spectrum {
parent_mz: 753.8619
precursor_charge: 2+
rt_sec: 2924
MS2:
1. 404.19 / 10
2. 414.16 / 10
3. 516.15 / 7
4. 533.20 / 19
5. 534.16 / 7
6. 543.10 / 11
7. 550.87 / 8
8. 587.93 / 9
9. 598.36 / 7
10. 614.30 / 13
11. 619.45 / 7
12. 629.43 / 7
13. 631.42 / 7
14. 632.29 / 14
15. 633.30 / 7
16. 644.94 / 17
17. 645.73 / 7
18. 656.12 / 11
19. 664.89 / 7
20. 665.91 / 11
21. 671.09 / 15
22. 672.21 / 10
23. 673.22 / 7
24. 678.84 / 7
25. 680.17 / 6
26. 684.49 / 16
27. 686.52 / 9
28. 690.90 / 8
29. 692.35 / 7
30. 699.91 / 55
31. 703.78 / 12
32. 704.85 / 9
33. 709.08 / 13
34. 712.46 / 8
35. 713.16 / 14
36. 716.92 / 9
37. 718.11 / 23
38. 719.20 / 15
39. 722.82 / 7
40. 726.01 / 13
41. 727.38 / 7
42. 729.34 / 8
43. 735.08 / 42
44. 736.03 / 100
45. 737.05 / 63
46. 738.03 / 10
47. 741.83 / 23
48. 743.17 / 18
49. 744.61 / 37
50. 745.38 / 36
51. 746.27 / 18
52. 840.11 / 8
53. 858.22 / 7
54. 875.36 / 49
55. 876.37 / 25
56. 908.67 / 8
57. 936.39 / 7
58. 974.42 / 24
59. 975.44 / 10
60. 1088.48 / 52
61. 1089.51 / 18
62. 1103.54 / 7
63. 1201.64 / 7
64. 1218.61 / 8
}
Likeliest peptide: FASINVENVEDNR
Certainty: confident
Mods: none
Calculated monoisotopic mass: 1505.7110 Da
Matched intensity: 30%
Bond coverage: 6 of 12
Ion assignments: y3 (404.19); y6 (746.27); y7 (875.36); y9 (1088.48); y11^2+ (644.94); b10 (1103.54); b11 (1218.61); y6-17 (729.34); y4 or b5 (533.20); b6-18 or y5-18 (614.30); y5 or b6 (632.29); y8 or b9 (974.42); precursor-18^2+ (744.61); y7 M+1 (876.37); y9 M+1 (1089.51)

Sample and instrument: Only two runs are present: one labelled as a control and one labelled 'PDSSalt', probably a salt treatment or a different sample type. Cleaved with trypsin. Ion dissociation was performed by CID. MS2 resolution: low (0.5 m/z tolerance).